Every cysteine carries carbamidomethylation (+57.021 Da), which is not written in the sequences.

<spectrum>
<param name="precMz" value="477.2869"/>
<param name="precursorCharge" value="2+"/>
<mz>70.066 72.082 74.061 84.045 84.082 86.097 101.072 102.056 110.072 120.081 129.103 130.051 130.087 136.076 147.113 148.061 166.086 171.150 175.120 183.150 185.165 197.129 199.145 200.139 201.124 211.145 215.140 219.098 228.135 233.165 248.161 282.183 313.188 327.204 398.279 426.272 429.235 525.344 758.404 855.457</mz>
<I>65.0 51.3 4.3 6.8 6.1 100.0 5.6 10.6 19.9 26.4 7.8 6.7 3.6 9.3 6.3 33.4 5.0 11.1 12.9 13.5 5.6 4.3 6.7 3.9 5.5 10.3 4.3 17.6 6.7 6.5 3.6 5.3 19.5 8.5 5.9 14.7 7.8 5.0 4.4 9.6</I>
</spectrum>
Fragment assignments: imm(P) at 70.066 | imm(V) at 72.082 | imm(E-H2O) at 84.045 | imm(L/I) at 86.097 | imm(E) at 102.056 | y1-H2O at 130.051 | y1 at 148.061 | a2 at 171.150 | int. PI-CO at 183.150 | int. VP at 197.129 | b2 at 199.145 | int. NI-CO at 200.139 | int. PI at 211.145 | y2 at 219.098 | int. NI at 228.135 | int. PIA at 282.183 | b3 at 313.188 | int. VNI at 327.204 | a4 at 398.279 | b4 at 426.272 | y4 at 429.235 | b5 at 525.344
Possible identities: {"VVNIVPIAE": "99%"}
Precursor error: -0.1 ppm
Matched intensity: 74%
Cleavages seen: 6 of 8
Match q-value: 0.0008
From protein: Large ribosomal subunit protein bL27 (rpmA, A0ABY3Z695)
Protein positions: 77-85
Species: Streptomyces rimosus
Neutral mass: 952.559 Da

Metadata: Sample source (organism): Streptomyces rimosus subsp. rimosus. Sample conditions: material: cells. Protease for the digest: trypsin. Analysis was carried out on Q Exactive HF. Processing: isotope clusters collapsed and converted to charge 1; other peaks left as measured.